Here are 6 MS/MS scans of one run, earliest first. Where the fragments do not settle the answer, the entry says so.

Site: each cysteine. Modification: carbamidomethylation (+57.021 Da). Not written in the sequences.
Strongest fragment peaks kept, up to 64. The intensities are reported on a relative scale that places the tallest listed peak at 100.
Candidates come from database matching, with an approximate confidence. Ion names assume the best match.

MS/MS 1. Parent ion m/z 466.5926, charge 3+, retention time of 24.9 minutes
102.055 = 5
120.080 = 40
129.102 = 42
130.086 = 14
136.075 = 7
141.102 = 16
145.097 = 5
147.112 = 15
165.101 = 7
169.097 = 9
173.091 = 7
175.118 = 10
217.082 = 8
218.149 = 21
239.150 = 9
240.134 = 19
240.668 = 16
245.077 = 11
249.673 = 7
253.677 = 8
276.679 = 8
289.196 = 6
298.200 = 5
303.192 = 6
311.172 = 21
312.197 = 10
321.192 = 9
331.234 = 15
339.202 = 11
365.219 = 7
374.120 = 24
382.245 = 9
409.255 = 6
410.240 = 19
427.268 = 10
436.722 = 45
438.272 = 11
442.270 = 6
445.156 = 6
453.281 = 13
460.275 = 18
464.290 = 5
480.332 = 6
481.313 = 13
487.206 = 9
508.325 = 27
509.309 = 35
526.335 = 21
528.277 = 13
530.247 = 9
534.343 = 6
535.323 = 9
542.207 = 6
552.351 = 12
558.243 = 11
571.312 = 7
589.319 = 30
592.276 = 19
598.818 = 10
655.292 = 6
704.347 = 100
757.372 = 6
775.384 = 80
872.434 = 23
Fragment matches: 102.055 Imm-E, 120.080 b2-H2O++, 129.102 y1-H2O+, 130.086 y1-NH3+, 141.102 internal AP-CO, 147.112 y1+, 169.097 internal AP, 217.082 internal N[Deamidated]E-CO, 218.149 y2+, 239.150 b2-H2O+, 240.134 b2-NH3+, 245.077 internal N[Deamidated]E, 303.192 b6-H2O++, 312.197 b6++, 331.234 y3+, 339.202 b3-NH3+, 374.120 internal N[Deamidated]EE, 436.722 y8++, 438.272 b4-NH3+, 442.270 y4-H2O+, 445.156 internal AN[Deamidated]EE, 460.275 y4+, 487.206 internal N[Deamidated]EEL, 508.325 b5-H2O+, 509.309 b5-NH3+, 526.335 b5+, 542.207 internal PAN[Deamidated]EE, 571.312 y11++, 589.319 y5+, 655.292 internal PAN[Deamidated]EEL, 704.347 y6+, 757.372 y7-H2O+, 775.384 y7+, 872.434 y8+
Candidates, best first: {"QKVVAPAN[Deamidated]EELAK": 0.95}
Elemental formula: C61H104N16O21
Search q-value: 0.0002

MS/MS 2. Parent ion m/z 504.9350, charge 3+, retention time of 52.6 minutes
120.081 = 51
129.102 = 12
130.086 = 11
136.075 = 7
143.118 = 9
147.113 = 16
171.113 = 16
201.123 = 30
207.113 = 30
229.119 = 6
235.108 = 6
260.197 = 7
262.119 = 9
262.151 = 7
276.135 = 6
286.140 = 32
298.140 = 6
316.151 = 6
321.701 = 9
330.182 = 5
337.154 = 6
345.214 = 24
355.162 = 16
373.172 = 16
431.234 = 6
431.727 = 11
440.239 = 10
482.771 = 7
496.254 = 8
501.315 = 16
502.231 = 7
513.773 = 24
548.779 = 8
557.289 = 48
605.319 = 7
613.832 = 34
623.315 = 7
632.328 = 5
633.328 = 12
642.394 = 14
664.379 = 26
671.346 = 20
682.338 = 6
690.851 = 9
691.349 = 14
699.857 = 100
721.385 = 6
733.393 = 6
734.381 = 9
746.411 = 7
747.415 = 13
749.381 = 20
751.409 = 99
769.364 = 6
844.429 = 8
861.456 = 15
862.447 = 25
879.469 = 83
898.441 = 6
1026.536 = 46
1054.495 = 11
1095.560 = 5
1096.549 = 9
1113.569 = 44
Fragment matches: no ion series assigned
Candidates, best first: no reliable match

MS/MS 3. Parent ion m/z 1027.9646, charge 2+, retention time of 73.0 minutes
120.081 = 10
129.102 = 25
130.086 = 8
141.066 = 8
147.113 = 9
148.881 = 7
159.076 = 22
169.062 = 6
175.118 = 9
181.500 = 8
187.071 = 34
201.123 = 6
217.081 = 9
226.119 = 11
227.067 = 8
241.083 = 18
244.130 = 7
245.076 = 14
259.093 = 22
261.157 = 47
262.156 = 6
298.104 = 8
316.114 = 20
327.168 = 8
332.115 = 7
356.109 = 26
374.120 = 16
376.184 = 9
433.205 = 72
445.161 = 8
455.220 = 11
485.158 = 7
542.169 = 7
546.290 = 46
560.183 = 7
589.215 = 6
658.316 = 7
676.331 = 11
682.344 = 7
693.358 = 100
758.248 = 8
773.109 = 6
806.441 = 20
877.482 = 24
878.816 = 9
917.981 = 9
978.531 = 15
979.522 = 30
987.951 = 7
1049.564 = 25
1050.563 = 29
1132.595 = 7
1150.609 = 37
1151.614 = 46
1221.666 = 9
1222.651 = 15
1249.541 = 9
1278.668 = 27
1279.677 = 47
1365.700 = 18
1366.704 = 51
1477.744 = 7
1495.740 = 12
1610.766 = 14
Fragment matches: 120.081 Imm-F, 129.102 y1-H2O+, 130.086 y1-NH3+, 147.113 y1+, 159.076 a2+, 169.062 b2-H2O+, 187.071 b2+, 217.081 internal ES, 227.067 internal ED-H2O, 241.083 internal EE-H2O, 244.130 y2-NH3+, 245.076 internal ED, 259.093 internal EE, 261.157 y2+, 298.104 b3-H2O+, 316.114 b3+, 356.109 internal EED-H2O, 374.120 internal EED, 376.184 y3+, 433.205 y4+, 445.161 b4+, 542.169 b5-H2O+, 546.290 y5+, 560.183 b5+, 676.331 y6-NH3+, 693.358 y6+, 758.248 b7-H2O+, 806.441 y7+, 877.482 y8+, 978.531 y9+, 1049.564 y10+, 1050.563 y10+ isotope, 1132.595 y11-H2O+, 1150.609 y11+, 1151.614 y11+ isotope, 1221.666 y12+, 1278.668 y13+, 1279.677 y13+ isotope, 1365.700 y14+, 1366.704 y14+ isotope
Candidates, best first: {"GEEEDESGATATAIFLGDNK selected as M+1": 0.99}
Elemental formula: C85H132N22O37
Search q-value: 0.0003

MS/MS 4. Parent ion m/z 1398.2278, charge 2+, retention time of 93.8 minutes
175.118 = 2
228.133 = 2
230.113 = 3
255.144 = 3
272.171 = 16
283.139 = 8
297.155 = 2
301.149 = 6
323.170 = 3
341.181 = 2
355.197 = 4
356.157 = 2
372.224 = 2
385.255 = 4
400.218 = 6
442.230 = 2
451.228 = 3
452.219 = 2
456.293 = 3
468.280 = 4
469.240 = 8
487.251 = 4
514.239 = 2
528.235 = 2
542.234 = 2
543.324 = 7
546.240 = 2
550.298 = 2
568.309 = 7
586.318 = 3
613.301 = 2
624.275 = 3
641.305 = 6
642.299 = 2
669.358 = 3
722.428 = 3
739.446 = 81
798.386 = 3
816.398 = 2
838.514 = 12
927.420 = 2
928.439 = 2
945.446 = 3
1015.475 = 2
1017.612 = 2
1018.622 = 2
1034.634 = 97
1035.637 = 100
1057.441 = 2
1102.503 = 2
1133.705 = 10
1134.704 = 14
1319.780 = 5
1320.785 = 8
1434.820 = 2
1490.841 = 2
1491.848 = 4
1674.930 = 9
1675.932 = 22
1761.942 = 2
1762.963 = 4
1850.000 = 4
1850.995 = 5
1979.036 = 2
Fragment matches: 175.118 y1+, 228.133 internal QV, 230.113 internal TQ, 255.144 y2-NH3+, 272.171 y2+, 283.139 b3-H2O+, 301.149 b3+, 355.197 internal PVSA, 356.157 internal PSGN, 372.224 a4+, 385.255 y3+, 400.218 b4+, 456.293 y4+, 468.280 internal PVSAL, 469.240 b5-H2O+, 487.251 b5+, 542.234 internal PSGNW, 543.324 y5+, 568.309 b6-H2O+, 586.318 b6+, 641.305 internal PSGNWV, 669.358 b7-H2O+, 739.446 y7+, 838.514 y8+, 945.446 b9+, 1017.612 y10-NH3+, 1018.622 y10-NH3+ isotope, 1034.634 y10+, 1035.637 y10+ isotope, 1133.705 y11+, 1134.704 y11+ isotope, 1319.780 y12+, 1320.785 y12+ isotope, 1490.841 y14+, 1491.848 y14+ isotope, 1674.930 y16+, 1675.932 y16+ isotope
Candidates, best first: {"ATQVSVTEESSPSGNWVPVVPVSALPR selected as M+2": 0.95, "ATQVSVTEESSPSGN[Deamidated]WVPVVPVSALPR selected as M+1": 0.05}
Either deamidation, or the instrument picked a heavier isotope.
Elemental formula: C123H197N33O41
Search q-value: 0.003

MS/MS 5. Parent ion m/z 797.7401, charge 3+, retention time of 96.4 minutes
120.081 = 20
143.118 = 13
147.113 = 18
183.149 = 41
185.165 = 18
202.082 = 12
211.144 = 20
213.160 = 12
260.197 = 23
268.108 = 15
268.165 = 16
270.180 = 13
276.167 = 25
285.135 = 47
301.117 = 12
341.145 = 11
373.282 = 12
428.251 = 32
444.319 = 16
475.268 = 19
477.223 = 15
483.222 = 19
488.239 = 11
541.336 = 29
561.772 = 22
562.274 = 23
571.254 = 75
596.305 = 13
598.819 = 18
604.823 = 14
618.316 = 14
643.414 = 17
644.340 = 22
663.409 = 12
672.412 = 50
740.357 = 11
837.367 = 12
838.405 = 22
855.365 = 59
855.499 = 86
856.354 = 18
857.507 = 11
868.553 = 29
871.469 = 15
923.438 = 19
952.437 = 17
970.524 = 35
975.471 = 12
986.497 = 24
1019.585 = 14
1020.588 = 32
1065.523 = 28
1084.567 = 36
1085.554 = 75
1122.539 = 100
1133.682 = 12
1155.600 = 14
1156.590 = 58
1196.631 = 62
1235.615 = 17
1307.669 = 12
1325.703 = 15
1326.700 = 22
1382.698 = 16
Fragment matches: 120.081 Imm-F, 147.113 y1+, 183.149 internal PL-CO, 211.144 internal PL, 260.197 y2+, 268.165 internal PLG, 285.135 b2+, 341.145 internal PDQ, 373.282 y3+, 428.251 y8++, 444.319 y4+, 483.222 internal PDQAA, 561.772 b11++, 562.274 b11++ isotope, 571.254 internal PGGPFD, 596.305 internal PDQAAI, 618.316 b12++, 643.414 y6+, 740.357 b7+, 837.367 b8-H2O+, 855.365 b8+, 855.499 y8+, 952.437 b9+, 970.524 y9+, 1065.523 b10+, 1085.554 y10+, 1122.539 b11+, 1156.590 y11+, 1235.615 b12+, 1326.700 y13+
Candidates, best first: {"FHPGGPFDPLGLAN[Deamidated]DPDQAAILK": 0.75, "FHPGGPFDPLGLANDPDQAAILK selected as M+1": 0.20}
Either deamidation, or the instrument picked a heavier isotope.

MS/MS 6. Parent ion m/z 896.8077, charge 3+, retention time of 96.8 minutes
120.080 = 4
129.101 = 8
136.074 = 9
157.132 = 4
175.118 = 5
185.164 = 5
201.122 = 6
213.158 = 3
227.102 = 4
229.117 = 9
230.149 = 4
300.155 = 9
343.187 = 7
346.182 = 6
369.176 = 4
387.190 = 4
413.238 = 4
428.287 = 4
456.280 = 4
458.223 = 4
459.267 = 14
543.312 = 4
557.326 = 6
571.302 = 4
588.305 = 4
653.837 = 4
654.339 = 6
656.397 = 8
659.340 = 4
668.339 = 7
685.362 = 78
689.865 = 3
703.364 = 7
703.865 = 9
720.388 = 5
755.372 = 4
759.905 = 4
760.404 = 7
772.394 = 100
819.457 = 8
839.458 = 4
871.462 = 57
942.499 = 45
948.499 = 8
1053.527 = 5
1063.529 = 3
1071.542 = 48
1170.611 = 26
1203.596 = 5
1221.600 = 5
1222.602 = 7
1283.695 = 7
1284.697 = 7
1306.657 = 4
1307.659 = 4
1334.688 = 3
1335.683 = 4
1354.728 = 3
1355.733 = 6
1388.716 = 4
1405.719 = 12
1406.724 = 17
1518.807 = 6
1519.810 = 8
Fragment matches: 136.074 Imm-Y, 175.118 y1+, 185.164 internal IV-CO, 201.122 b2+, 213.158 internal IV, 227.102 internal PE, 229.117 internal DL, 230.149 internal TK, 300.155 internal VEA, 343.187 y6++, 346.182 y3+, 387.190 internal N[Deamidated]GTI, 413.238 internal AIVE, 428.287 b4+, 456.280 internal KVDL, 459.267 y4+, 543.312 b5+, 588.305 y5+, 656.397 b6+, 668.339 y6-NH3+, 685.362 y6+, 703.364 b13++, 703.865 b13++ isotope, 755.372 y7-NH3+, 759.905 b14++, 760.404 b14++ isotope, 772.394 y7+, 819.457 b7+, 871.462 y8+, 942.499 y9+, 948.499 b8+, 1053.527 y10-H2O+, 1063.529 b9+, 1071.542 y10+, 1170.611 y11+, 1203.596 b11-H2O+, 1221.600 b11+, 1222.602 b11+ isotope, 1283.695 y12+, 1284.697 y12+ isotope, 1334.688 b12+, 1335.683 b12+ isotope, 1354.728 y13+, 1355.733 y13+ isotope, 1405.719 b13+, 1406.724 b13+ isotope, 1518.807 b14+, 1519.810 b14+ isotope
Candidates, best first: {"VTKVDLYEN[Deamidated]GTIAIVEAVSPELGNR": 0.99}
Elemental formula: C118H194N30O41
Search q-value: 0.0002

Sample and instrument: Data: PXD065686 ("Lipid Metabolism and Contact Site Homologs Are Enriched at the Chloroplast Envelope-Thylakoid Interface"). Sample species: Lathyrus oleraceus. Sample conditions: material: chloroplast membrane fraction; extract: sucrose gradient membrane fraction, in-gel tryptic digest. Proteolytic enzyme: trypsin. Spectra from Orbitrap Eclipse.